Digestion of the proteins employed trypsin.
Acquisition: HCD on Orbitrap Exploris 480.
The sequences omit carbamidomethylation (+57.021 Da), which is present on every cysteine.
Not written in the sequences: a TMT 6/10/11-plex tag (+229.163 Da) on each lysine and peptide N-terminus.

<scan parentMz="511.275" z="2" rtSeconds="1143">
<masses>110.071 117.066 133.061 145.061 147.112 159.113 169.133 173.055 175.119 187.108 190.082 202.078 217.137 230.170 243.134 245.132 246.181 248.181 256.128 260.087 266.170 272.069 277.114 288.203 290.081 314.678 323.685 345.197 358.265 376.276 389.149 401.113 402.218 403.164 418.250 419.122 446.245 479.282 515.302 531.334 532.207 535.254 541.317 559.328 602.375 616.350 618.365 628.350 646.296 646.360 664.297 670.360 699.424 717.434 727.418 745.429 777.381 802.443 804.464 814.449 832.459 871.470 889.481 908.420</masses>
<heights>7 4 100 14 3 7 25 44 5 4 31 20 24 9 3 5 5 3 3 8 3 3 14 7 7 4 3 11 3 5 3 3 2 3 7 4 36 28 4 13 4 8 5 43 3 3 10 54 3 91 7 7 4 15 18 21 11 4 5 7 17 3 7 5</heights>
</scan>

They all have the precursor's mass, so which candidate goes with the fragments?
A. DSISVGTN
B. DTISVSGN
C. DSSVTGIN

B fits best. Ion matches (b and y): 3 for A, 10 for B and 3 for C.

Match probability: 90%
Annotation:
* 117.066 = internal SG-CO
* 133.061 = y1
* 145.061 = internal SG
* 159.113 = internal SV-CO
* 173.055 = y2-NH3
* 187.108 = internal SV
* 190.082 = y2
* 230.170 = intact tag
* 260.087 = y3-NH3
* 277.114 = y3
* 345.197 = b1
* 418.250 = a2
* 446.245 = b2
* 531.334 = a3
* 541.317 = b3-H2O
* 559.328 = b3
* 618.365 = a4
* 628.350 = b4-H2O
* 646.360 = b4
* 717.434 = a5
* 727.418 = b5-H2O
* 745.429 = b5
* 804.464 = a6
* 814.449 = b6-H2O
* 832.459 = b6
* 871.470 = b7-H2O
* 889.481 = b7